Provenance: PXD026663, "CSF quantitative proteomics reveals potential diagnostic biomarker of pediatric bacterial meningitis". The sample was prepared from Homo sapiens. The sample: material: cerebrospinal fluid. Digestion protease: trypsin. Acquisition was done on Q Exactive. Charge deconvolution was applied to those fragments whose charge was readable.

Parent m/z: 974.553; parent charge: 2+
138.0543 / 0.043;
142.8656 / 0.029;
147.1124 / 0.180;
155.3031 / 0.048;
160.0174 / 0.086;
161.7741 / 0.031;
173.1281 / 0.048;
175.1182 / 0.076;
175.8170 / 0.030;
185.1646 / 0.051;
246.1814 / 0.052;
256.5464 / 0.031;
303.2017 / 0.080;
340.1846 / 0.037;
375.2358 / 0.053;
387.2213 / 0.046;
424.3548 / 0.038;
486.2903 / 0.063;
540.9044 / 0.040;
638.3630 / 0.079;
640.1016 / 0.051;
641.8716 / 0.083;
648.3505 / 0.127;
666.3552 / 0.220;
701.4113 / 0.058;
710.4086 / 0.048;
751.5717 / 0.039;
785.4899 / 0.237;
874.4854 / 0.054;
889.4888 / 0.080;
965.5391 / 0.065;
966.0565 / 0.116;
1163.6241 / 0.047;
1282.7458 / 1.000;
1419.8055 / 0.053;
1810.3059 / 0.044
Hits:
1. LSINTHPSQK(+57.02)PLSITVR - 0.35
Precursor neutral mass: 1947.091 Da
Fragment assignments:
1282.7458,y11
785.4899,y7
666.3552,b6
648.3505,b6-H2O
966.0565,parent-NH3++
641.8716,y11++
638.3630,a6
175.1182,y1
965.5391,parent-H2O++
701.4113,y12-H2O++
874.4854,y15++
1419.8055,y12
375.2358,y3
710.4086,y12++
173.1281,a2
1163.6241,b10